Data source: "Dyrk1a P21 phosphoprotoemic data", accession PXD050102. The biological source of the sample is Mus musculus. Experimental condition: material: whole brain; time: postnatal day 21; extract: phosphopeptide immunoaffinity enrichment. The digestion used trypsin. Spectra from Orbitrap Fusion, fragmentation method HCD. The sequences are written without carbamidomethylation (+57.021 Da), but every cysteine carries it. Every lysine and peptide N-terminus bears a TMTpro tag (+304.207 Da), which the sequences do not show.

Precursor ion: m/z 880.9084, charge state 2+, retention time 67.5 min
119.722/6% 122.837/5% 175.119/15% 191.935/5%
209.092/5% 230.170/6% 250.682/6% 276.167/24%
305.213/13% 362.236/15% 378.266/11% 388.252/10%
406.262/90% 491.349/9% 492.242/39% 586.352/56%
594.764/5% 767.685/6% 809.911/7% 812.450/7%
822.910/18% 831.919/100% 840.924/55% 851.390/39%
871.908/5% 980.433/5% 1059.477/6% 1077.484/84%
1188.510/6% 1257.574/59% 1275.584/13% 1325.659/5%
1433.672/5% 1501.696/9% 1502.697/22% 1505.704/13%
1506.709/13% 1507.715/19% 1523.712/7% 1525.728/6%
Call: TPT[Phospho]PEPFDSETR - 98%
Formula: C67[13C]7H115N16[15N]2O29P | Mass error: +1.8 ppm | Cleavages seen: 7 of 11 | Protein's organism: Mus musculus | Order taken from the database: P2-T3, P6-D8, S9-E10
Peak labels:
ion	m/z
prec-98^2+	831.919
b1	406.262
y9	1077.484
y11-98	1257.574
b3-98	586.352
y4	492.242
y7	851.390
y2	276.167
y1	175.119
intact tag	305.213
a1	378.266
b5-98	812.450
y9-18	1059.477
prec-18^2+	871.908
y8	980.433